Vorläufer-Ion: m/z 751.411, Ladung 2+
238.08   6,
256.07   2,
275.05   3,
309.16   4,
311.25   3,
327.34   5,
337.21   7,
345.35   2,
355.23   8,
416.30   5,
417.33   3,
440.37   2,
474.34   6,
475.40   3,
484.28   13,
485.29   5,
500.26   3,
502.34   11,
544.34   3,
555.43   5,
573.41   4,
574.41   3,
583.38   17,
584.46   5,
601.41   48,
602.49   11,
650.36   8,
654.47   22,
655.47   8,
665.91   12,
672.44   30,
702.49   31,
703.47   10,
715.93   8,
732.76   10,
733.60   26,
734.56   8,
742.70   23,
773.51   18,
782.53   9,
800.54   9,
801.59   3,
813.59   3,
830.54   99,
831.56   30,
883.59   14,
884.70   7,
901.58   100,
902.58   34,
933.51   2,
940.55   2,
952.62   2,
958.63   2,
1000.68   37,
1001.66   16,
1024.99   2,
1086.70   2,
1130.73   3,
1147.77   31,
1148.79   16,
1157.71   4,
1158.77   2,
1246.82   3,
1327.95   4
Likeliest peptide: PGTVFVAGATGQAGIR 0.99
Monoisotopic mass: 1500.8049 Da | Intensity explained: 81% | Precursor neutral mass: 1500.807 Da | Order not fixed by the main ion series: P1-T3, T10-G11, G14-R16
Marked peaks:
256.07  b3
337.21  b4-H2O
345.35  y3
355.23  b4
416.30  y4
474.34  a5
484.28  b5-H2O
502.34  b5
544.34  y5
573.41  a6
583.38  b6-H2O or y6-H2O
601.41  y6 or b6
654.47  b7-H2O
672.44  b7
702.49  y7
703.47  y7 isotope
742.70  parent-H2O 2+
773.51  y8
782.53  b9-H2O
800.54  b9
801.59  b9 isotope
813.59  y9-NH3
830.54  y9
831.56  y9 isotope
883.59  b10-H2O or y10-H2O
901.58  y10
902.58  y10 isotope
940.55  b11-H2O
958.63  b11
1000.68  y11
1001.66  y11 isotope
1086.70  b12
1130.73  y12-NH3
1147.77  y12
1148.79  y12 isotope
1157.71  b13
1158.77  b13 isotope
1246.82  y13

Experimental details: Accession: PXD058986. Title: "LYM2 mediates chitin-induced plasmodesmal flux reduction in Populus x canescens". Species sampled: Populus tremula x Populus alba. Sample conditions: strain: INRA 717-1B4; material: leaf; extract: chitin bead affinity pull-down, SDS-PAGE gel slice in-gel tryptic digest. The peptides come from proteins digested with trypsin. Acquisition was done on LTQ Orbitrap Velos. Fragments were measured at unit resolution, so match them within 0.5 m/z.